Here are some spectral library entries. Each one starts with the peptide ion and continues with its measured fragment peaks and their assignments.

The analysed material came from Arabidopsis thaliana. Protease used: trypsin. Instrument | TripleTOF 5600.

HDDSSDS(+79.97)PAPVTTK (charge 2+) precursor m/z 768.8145
130.08   90
136.08   478
147.11   64 <y1>
185.05   51
229.13   51
231.06   90
235.14   39
240.14   141
248.16   64 <y2>
258.14   371
263.14   90
276.16   512
348.13   51
349.21   141 <y3>
366.13   90
375.22   320
392.18   51
394.13   999
465.20   90
493.19   499
538.29   465
545.34   117 <y5>
594.25   77
622.24   103
653.32   269
657.21   104 <b6>
713.43   115 <y7>
719.83   282 <prec-H3PO4++>
726.24   241 <b7-H3PO4>
750.33   149
759.80   77 <prec-H2O++>
765.85   64
823.28   38 <b8-H3PO4>
880.43   51 <y8>
894.32   128 <b9-H3PO4>
992.31   65 <b9>
1173.51   51
1186.56   39 <y12-H3PO4>
1188.43   77 <b11>
1437.47   91
Reliability: confident

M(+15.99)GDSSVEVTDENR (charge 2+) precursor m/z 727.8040
112.05   187
152.06   124
175.11   124
205.07   124 <b2>
256.09   187
275.11   124
304.12   124
320.09   270 <b3>
322.11   187
340.12   249
346.13   124 <internal TDE>
407.12   187 <b4>
418.21   356 <y3>
430.15   124
441.13   128
460.18   124
466.21   187
476.14   187 <b5-H2O>
525.26   128
530.18   124
533.23   128 <y4>
575.21   187 <b6-H2O>
581.28   207
634.26   999
666.25   124
667.94   124
700.62   124
722.27   211 <b7>
733.34   332 <y6>
821.33   187 <b8>
862.39   850 <y7>
961.46   768 <y8>
1030.47   187 <y9-H2O>
1048.48   772 <y9>
1117.50   207 <y10-H2O>
1135.52   646 <y10>
1135.58   125
1307.58   187 <y12>
1390.59   187
1436.59   187
Reliability: confident

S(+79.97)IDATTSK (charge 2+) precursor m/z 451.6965
112.05   53
127.12   53
129.10   53 <y1-H2O>
147.11   53 <y1>
155.12   358
159.07   66
183.11   40 <b2-H3PO4>
185.09   92
187.07   40 <internal DA>
216.13   79
226.12   66
234.14   79
252.13   77
253.10   105 <a2>
280.13   53
298.14   119 <b3-H3PO4>
335.19   175 <y3>
379.70   53
388.72   92
400.21   40
402.71   92 <prec-H3PO4++>
418.22   40 <y4-H2O>
436.24   184 <y4>
489.27   26 <y5-H2O>
507.27   277 <y5>
586.29   26
604.30   132 <y6-H2O>
620.34   36
622.31   999 <y6>
623.30   53
735.39   79 <y7>
745.35   13
745.40   13
948.48   14
Reliability: confident